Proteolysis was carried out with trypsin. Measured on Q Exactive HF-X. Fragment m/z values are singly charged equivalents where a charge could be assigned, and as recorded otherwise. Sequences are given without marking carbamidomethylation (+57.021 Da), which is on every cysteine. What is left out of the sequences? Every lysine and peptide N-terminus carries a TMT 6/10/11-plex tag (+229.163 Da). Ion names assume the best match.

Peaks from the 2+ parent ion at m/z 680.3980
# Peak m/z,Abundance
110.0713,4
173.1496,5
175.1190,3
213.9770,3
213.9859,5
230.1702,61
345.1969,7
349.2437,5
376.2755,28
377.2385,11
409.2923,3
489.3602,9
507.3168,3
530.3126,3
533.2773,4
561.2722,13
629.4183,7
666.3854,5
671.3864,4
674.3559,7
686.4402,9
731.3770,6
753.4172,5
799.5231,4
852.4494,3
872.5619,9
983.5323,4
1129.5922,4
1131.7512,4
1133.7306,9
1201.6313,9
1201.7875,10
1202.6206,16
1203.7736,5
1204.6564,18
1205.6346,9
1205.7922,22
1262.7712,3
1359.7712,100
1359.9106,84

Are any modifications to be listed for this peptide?
Nope.

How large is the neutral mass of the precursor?
With 1.00728 as the proton mass, (m/z − 1.00728) × 2 = 1358.781 Da.

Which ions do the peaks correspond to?
y1 +K (376.28), y4 +PGV (629.42), y5 +G (686.44), y6 +L (799.52), b1 +D (345.20), b3 +SE (561.27), b4 +L (674.36), b5 +G (731.38), a3 (533.28), p-H2O++ (671.39), intact tag (230.17)

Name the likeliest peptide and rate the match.
1. DSELGPGVK [0.99]

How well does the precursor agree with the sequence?
By calculation the m/z is 680.3978, which means an error of +0.2 ppm.

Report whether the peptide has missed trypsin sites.
The peptide contains none.